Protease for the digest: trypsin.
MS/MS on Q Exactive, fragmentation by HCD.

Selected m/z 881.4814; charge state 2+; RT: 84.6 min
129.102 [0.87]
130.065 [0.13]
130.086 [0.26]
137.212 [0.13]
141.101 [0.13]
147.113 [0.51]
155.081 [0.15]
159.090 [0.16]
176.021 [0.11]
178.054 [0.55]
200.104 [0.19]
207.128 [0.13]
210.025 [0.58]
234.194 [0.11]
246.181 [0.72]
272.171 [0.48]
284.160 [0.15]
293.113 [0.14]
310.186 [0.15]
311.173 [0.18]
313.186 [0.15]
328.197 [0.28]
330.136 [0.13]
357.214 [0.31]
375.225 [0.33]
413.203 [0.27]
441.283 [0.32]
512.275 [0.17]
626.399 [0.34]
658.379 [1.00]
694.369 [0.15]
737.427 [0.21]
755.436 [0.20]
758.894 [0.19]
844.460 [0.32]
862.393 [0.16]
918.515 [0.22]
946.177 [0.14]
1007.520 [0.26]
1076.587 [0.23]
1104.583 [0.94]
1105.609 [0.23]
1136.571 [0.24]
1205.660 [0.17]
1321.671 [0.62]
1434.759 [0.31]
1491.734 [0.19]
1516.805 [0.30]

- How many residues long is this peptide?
  15 residues long.

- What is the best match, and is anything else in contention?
  - KAQLGKEYWPSVEVK (99%)

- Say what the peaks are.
  * 658.379 = y6
* 1104.583 = b9
* 129.102 = y1-18
* 246.181 = y2
* 1321.671 = y11
* 147.113 = y1
* 626.399 = b6
* 375.225 = y3
* 844.460 = y7
* 441.283 = b4
* 1434.759 = y12
* 357.214 = y3-18
* 1516.805 = b13
* 328.197 = b3
* 413.203 = int PSVE
* 1007.520 = y8
* 130.086 = y1-17
* 1136.571 = y9
* 1076.587 = a9
* 918.515 = b8
* 737.427 = b7-18
* 755.436 = b7
* 758.894 = b13^2
* 200.104 = int AQ
* 311.173 = b3-17
* 512.275 = int PSVEV
* 159.090 = imm. W
* 694.369 = b12^2
* 310.186 = b3-18
* 284.160 = int PSV
* 313.186 = int AQL
* 293.113 = int EY

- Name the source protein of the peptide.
  Uncharacterized protein (LtaPh_2706400, A0A640KK59, Leishmania tarentolae), residues 792 to 806.